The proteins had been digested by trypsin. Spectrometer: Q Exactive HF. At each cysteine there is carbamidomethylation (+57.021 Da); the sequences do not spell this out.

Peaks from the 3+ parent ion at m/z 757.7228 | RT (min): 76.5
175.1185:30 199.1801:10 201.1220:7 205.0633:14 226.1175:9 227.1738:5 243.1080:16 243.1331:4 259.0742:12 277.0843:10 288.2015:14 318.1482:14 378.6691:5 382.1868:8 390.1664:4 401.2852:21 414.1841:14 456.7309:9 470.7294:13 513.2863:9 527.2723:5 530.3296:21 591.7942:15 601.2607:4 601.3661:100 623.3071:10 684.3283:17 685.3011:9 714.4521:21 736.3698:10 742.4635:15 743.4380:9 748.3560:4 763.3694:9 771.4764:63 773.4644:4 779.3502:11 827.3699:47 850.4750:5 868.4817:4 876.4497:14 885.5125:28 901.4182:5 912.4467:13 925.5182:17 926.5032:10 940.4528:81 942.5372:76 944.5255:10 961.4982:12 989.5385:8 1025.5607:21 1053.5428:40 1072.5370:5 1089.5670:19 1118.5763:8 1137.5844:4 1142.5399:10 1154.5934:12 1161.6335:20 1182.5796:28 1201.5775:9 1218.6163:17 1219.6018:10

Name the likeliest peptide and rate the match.
- M[Oxidation]GLTEHAALLEM[Oxidation]GNGIAELIR (high, 99%)

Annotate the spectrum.
y5 601.37 | b9 940.45 | y9 942.54 | y7 771.48 | b8 827.37 | b10 1053.54 | y1 175.12 | b11 1182.58 | y8 885.51 | y4 530.33 | y6 714.45 | y3 401.29 | y10 1089.57 | y11 1218.62 | y9-NH3 925.52 | b11++ 591.79 | b2 205.06 | b3 318.15 | b9-CH4SO 876.45 | y2 288.20 | b8++ 414.18 | b9++ 470.73 | int. EM[Oxidation]-H2O 259.07 | b15++ 779.35 | int. EM[Oxidation] 277.08 | int. LL-CO 199.18 | y11-NH3 1201.58 | b6 685.30 | b8-CH4SO 763.37 | b11-CH4SO 1118.58 | b10-CH4SO 989.54 | int. LL 227.17 | b10++ 527.27 | y10-NH3 1072.54 | b7++ 378.67 | int. LE 243.13 | int. LEM[Oxidation] 390.17 | y8-NH3 868.48

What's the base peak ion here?
Peak at m/z 601.3661, assigned y5: the last 5 residues (AELIR), charge 1+.

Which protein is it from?
arginine kinase (A0A7M7Q194), residues 415 to 435; it is shared, with other genes numbering 1.